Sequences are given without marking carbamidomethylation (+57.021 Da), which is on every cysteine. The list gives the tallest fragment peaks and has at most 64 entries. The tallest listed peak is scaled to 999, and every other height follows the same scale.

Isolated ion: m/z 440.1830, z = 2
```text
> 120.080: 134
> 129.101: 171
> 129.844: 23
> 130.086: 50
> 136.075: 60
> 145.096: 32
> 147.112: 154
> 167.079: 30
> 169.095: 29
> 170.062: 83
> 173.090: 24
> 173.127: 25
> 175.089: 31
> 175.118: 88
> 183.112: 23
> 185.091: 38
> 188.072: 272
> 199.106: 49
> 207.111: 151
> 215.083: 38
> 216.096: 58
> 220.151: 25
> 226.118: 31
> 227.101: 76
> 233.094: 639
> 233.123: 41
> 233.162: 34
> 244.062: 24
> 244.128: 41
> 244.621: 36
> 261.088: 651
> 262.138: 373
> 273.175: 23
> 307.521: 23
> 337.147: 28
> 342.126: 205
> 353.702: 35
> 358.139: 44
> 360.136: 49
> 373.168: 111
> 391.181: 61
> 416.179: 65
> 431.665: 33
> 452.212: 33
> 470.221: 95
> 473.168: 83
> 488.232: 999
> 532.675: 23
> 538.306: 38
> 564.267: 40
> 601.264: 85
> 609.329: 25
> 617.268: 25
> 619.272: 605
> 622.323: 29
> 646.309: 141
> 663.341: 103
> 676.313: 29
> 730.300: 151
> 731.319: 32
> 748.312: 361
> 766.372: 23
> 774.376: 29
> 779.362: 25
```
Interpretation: MEMPEDK
ID confidence: 99%
Could also be: none
Elemental formula: C35H58N8O14S2
Calculated monoisotopic mass: 878.3514 Da
Stretches of unproven order: none
Identified fragments: 147.11 = y1, 262.14 = y2, 391.18 = y3, 488.23 = y4, 244.62 = y4++, 619.27 = y5, 748.31 = y6, 261.09 = b2, 129.10 = y1-H2O, 130.09 = y1-NH3, 244.13 = y2-H2O, 373.17 = y3-H2O, 470.22 = y4-H2O, 601.26 = y5-H2O, 730.30 = y6-H2O, 233.09 = a2, 431.67 = parent-NH3++, 199.11 = internal PE-CO, 227.10 = internal PE, 342.13 = internal PED, 358.14 = internal EMP, 473.17 = internal MPED

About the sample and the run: The sample was digested using trypsin. Fragmentation was carried out by HCD, with Orbitrap Exploris 480 as the instrument.